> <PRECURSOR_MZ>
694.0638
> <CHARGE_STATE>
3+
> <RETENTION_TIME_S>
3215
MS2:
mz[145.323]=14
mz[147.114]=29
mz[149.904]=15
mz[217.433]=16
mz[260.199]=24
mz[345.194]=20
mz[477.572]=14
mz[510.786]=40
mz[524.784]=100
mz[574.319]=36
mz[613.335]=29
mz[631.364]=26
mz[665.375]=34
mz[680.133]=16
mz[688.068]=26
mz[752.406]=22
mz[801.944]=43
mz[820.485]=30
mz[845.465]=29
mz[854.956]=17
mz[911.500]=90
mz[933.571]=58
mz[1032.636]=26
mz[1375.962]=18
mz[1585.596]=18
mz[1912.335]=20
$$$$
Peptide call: RLIDN[Deamidated]GLGAHVLSSSVSLLK
Est. probability: 85%
Other candidates: something else, 15%
Chemical formula: C91H158N26O29 | Intensity explained: 67% | From protein: SWI/SNF-related matrix-associated actin-dependent regulator of chromatin subfamily B member 1-A isoform X1 (LOC113503098, A0A7E5WKR5) | Observed mass: 2079.170 Da
Peak assignments:
| m/z | ion |
|---|---|
| 147.114 | y1 |
| 260.199 | y2 |
| 524.784 | b10²⁺ |
| 574.319 | b11²⁺ |
| 613.335 | b5 |
| 665.375 | b13-H2O²⁺ |
| 688.068 | prec-H2O³⁺ |
| 752.406 | b15-H2O²⁺ |
| 801.944 | b16-H2O²⁺ |
| 820.485 | y8 |
| 911.500 | b9 |
| 933.571 | y9 |
| 1032.636 | y10 |

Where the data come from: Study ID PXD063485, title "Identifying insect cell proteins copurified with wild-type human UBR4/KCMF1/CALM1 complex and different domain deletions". Sample origin: Trichoplusia ni. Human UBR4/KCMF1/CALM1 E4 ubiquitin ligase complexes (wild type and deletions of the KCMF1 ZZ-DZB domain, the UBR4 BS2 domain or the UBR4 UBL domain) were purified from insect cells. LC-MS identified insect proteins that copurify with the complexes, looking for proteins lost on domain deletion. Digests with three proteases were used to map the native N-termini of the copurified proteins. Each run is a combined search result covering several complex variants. The sample: strain: High Five cells; material: purified recombinant human UBR4/KCMF1/CALM1 complex with copurified insect proteins; extract: HisTrap affinity and size-exclusion purification. Proteolysis: trypsin. These are HCD spectra acquired on Orbitrap Exploris 480.